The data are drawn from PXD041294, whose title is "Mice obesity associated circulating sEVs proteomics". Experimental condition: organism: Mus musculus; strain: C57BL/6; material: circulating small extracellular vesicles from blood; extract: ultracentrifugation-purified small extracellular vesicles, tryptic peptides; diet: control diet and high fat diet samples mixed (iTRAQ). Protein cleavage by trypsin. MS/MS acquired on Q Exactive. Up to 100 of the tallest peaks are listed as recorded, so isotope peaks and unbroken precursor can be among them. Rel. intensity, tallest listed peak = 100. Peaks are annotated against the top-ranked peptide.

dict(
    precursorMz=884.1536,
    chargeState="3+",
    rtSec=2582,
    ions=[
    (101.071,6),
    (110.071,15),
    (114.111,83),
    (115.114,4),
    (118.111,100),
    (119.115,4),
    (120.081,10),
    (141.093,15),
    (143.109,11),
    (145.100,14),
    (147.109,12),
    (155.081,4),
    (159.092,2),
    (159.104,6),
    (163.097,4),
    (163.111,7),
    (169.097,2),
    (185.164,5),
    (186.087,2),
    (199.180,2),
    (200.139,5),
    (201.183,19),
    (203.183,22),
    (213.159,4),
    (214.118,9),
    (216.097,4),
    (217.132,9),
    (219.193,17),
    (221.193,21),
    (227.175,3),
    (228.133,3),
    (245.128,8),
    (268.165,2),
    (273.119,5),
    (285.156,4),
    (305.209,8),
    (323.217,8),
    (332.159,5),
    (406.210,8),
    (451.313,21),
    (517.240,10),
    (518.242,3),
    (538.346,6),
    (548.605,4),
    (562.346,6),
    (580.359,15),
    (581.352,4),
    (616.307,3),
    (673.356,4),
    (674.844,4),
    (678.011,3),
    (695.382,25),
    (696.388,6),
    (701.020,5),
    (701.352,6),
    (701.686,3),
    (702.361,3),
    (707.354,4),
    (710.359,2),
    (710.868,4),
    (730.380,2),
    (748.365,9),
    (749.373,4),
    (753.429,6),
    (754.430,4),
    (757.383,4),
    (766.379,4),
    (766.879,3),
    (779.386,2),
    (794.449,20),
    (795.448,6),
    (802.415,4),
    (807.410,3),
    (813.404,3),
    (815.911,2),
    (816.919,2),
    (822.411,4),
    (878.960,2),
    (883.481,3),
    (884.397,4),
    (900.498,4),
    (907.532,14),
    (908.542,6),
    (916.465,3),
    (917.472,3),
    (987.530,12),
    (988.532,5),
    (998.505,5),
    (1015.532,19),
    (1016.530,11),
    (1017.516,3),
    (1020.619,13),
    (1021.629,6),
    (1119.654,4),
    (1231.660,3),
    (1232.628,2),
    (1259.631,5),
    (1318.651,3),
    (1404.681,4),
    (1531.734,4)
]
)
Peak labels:
451.313	y1 +K[+304.2054]
580.359	y2 +E
695.382	y3 +D
794.449	y4 +V
907.532	y5 +L
1020.619	y6 +L
214.118	b2 +VN
748.365	b6
1015.532	b9 +PGL
1259.631	b11 +PF
1531.734	b14 +SGQ
766.379	b14++
815.911	b15++ +V
562.346	y2-H2O
998.505	b9-NH3
757.383	b14-H2O++
807.410	b15-NH3++
987.530	a9
268.165	int(PGL)
273.119	int(SGQ)
285.156	int(GQV)
332.159	int(PFS)
517.240	int(PFSGQ)
616.307	int(PFSGQV)
101.071	Imm-Q
305.209	cleaved tag
114.111	tag reporter
115.114	tag reporter
118.111	tag reporter
119.115	tag reporter
518.242	int(PFSGQ) isotope
696.388	y3 isotope
749.373	b6 isotope
766.879	b14++ isotope
795.448	y4 isotope
908.542	y5 isotope
988.532	a9 isotope
1016.530	b9 isotope
1021.629	y6 isotope
Top candidate: VNTNYRPGLPFSGQVLLVDEK[+304.2054], probability 99%
Mods: an iTRAQ 8-plex tag on K21 | Molecular formula: C113[13C]7H192N31[15N]O35 | Precursor error: -1.6 ppm | Matched intensity: 57% | Neutral mass: 2649.439 Da | Residues whose order the peaks leave open: V1-N2, T3-R6, P7-L9, P10-F11, S12-Q14